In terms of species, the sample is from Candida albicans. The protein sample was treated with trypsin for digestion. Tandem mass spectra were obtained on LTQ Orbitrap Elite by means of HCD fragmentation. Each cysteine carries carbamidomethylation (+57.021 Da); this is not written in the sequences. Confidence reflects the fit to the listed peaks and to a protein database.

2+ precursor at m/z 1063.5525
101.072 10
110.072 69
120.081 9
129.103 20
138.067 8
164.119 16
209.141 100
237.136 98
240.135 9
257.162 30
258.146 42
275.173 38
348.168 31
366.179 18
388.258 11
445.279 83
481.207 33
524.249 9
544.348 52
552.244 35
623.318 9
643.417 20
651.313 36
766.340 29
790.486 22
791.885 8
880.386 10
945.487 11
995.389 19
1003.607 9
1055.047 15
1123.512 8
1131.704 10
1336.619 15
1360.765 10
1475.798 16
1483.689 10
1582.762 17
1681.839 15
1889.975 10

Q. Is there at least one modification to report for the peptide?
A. No modifications to list.

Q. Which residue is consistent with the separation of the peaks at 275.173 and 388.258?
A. The gap equals 113.085 and corresponds to leucine or isoleucine (L/I), which has a residue mass of 113.084.

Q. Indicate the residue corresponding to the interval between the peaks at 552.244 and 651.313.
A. The distance between the peaks is 99.069, which fits the residue mass of valine (V), 99.068.

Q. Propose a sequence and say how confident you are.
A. HVEDAVDNDKNVFVVGIQK, firm, 99%

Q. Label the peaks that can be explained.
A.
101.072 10 immonium Q
110.072 69 immonium H
120.081 9 immonium F
129.103 20 y1-H2O
138.067 8 unassigned
164.119 16 unassigned
209.141 100 a2
237.136 98 b2
240.135 9 unassigned
257.162 30 y2-H2O
258.146 42 y2-NH3
275.173 38 y2
348.168 31 b3-H2O
366.179 18 b3
388.258 11 y3
445.279 83 y4
481.207 33 b4
524.249 9 a5
544.348 52 y5
552.244 35 b5
623.318 9 a6
643.417 20 y6
651.313 36 b6
766.340 29 b7
790.486 22 y7
791.885 8 b14++
880.386 10 b8
945.487 11 y17++
995.389 19 unassigned
1003.607 9 y9
1055.047 15 prec-NH3++
1123.512 8 b10
1131.704 10 y10
1336.619 15 b12
1360.765 10 y12
1475.798 16 y13
1483.689 10 b13
1582.762 17 b14
1681.839 15 b15
1889.975 10 y17

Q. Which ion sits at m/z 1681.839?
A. m/z 1681.839 is assigned as b15, that is, the first 15 residues (HVEDAVDNDKNVFVV), charge 1+.

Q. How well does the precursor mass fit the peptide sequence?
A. Compared with the calculated m/z (1063.5475), the error amounts to +4.7 ppm.

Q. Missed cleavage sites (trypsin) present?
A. The count is 1, after K10.